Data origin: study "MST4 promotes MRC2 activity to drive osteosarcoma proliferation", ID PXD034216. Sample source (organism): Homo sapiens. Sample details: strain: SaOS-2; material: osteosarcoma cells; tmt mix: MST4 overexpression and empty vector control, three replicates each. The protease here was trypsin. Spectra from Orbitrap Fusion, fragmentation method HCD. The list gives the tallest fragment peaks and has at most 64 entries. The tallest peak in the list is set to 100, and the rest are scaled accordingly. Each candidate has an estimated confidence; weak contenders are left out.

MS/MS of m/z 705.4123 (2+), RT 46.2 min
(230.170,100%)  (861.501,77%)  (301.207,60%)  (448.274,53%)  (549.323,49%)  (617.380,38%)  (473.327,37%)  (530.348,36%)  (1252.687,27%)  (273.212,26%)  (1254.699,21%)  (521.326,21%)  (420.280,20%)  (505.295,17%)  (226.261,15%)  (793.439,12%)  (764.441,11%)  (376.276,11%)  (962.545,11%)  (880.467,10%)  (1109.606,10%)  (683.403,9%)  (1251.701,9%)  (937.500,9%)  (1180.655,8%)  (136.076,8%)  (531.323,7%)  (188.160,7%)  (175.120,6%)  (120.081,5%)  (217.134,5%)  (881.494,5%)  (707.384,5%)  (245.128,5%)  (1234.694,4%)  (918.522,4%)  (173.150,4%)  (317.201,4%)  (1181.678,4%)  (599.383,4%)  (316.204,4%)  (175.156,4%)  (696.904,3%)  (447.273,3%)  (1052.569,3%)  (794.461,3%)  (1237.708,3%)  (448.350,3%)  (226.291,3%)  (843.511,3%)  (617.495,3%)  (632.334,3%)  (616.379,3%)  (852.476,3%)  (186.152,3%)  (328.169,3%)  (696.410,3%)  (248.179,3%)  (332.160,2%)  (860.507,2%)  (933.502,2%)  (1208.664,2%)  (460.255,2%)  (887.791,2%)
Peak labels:
imm F: 120.081
internal PF-CO: 217.134
whole tag: 230.170
internal PF: 245.128
a1: 273.212
b1: 301.207
internal PFS: 332.160
y1: 376.276
a2: 420.280
b2: 448.274
y2: 473.327
a3: 521.326
y3: 530.348
b3: 549.323
y4: 617.380
prec-H2O++: 696.410
prec-NH3++: 696.904
y5: 764.441
b5: 793.439
a6: 852.476
y6: 861.501
b6: 880.467
b7: 937.500
y7: 962.545
y8: 1109.606
Candidates, best first:
1. (tmt)-AFTPFSGPK(tmt) - secure
Modified residues: a TMT 6/10/11-plex tag on the N-terminus and a TMT 6/10/11-plex tag on K9
Formula: C62[13C]8H106N12[15N]2O16
Monoisotopic mass: 1408.8120 Da
Mass error: -1.4 ppm
Bond coverage: 8 of 8
Protein: Xaa-Pro dipeptidase (PEPD, P12955)
Taxon: Homo sapiens